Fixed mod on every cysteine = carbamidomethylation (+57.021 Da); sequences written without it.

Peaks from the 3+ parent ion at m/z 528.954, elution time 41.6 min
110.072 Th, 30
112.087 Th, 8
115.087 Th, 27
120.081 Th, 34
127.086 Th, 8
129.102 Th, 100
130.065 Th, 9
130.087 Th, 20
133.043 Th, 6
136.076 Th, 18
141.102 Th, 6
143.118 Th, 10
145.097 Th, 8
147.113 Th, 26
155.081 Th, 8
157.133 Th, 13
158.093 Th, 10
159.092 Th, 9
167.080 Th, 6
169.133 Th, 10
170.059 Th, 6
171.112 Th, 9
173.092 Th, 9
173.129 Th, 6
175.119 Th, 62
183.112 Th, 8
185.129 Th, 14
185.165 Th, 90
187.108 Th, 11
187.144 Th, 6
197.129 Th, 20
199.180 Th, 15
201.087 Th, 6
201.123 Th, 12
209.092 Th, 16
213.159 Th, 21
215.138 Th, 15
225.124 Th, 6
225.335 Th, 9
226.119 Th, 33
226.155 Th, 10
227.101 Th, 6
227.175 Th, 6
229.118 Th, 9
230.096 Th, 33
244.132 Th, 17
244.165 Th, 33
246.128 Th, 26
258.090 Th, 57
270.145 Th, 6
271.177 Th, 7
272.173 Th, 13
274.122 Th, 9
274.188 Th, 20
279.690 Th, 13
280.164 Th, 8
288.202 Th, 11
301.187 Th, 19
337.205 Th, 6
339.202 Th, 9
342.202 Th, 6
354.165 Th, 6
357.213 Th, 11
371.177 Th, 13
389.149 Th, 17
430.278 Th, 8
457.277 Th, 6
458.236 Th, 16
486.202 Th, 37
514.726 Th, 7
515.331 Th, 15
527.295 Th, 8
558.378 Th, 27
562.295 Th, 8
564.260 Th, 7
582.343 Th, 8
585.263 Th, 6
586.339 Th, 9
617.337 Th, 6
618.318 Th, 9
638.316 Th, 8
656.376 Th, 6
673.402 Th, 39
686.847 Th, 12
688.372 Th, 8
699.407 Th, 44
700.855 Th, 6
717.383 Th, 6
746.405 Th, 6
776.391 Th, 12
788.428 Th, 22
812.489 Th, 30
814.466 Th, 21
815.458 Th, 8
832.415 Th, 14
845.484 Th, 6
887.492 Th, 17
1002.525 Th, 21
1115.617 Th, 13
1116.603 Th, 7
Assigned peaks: y(1) +K at 147.113; y(3)^2 +VV at 173.129; y(5) +GR at 558.378; y(5)^2 at 279.690; y(6) +N[Deamidated] at 673.402; y(6)^2 at 337.205; y(7) +D at 788.428; y(8) +V at 887.492; y(9) +D at 1002.525; y(10) +L at 1115.617; y(11)^2 +C at 638.316; y(12)^2 +P at 686.847; y(12)^3 at 458.236; b(2) +VI at 213.159; y(1)-H2O at 129.102; y(1)-NH3 at 130.087; y(5)-NH3^2 at 271.177; y(6)-NH3 at 656.376; a(2) at 185.165; internal IPC at 371.177; internal CLD at 389.149; internal PCLD at 486.202; R-NH3 immonium at 112.087; C(cam) immonium at 133.043
Candidate sequences:
  VIPCLDVDN[Deamidated]GRVVK - 99%
Chemical formula: C68H117N19O22S | Matched intensity: 35% | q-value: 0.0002 | Protein: Imidazole glycerol phosphate synthase subunit HisF (hisF, A0ABY6I3N0) | Residues: 7-20 | Taxon: Streptomyces peucetius | Order taken from the database: V1-I2, G10-R11

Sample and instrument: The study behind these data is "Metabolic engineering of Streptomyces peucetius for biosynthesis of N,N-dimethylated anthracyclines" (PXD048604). This sample is of Streptomyces peucetius subsp. caesius origin. Proteins were subjected to digestion with trypsin. Peptides were fragmented with HCD and the spectra were recorded on Q Exactive HF.